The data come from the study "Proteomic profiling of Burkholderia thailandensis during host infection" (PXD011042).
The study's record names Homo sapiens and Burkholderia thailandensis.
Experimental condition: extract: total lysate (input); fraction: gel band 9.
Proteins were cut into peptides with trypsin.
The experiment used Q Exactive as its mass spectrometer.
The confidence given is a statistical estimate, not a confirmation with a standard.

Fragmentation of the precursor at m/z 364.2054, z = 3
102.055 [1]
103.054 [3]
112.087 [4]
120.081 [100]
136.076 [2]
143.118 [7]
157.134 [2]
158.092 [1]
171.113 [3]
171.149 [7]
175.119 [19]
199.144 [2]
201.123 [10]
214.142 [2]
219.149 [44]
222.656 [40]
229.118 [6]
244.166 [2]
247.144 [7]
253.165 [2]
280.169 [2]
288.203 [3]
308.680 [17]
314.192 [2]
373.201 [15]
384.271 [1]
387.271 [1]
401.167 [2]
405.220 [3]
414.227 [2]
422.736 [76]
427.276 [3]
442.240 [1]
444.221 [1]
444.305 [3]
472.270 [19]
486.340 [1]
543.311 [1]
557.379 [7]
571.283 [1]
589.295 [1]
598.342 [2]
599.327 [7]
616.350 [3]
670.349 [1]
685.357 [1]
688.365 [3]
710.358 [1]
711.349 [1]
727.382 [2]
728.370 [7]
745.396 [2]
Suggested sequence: FVVEGDLRR, 0.99
PTMs: none; Calculated monoisotopic mass: 1089.5931 Da; Error: +1.2 ppm; Matched intensity: 89%; Bond coverage: 7 of 8; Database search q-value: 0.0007; Taxon: Burkholderia thailandensis; Observed mass: 1089.594 Da
Peak labels: imm E = 102.055 | imm R-NH3 = 112.087 | imm F = 120.081 | y_1-NH3 = 158.092 | int VV-CO = 171.149 | y_1 = 175.119 | int VV = 199.144 | int VE-CO = 201.123 | y_3-NH3^2 = 214.142 | a_2 = 219.149 | y_3^2 = 222.656 | int VE = 229.118 | b_2 = 247.144 | y_4^2 = 280.169 | y_5^2 = 308.680 | y_2-NH3 = 314.192 | y_6^2 = 373.201 | int VEGD = 401.167 | y_7-NH3^2 = 414.227 | y_7^2 = 422.736 | y_3-NH3 = 427.276 | int GDLR = 442.240 | y_3 = 444.305 | y_8^2 = 472.270 | y_5-H2O = 598.342 | y_5-NH3 = 599.327 | y_5 = 616.350 | y_6-H2O = 727.382 | y_6-NH3 = 728.370 | y_6 = 745.396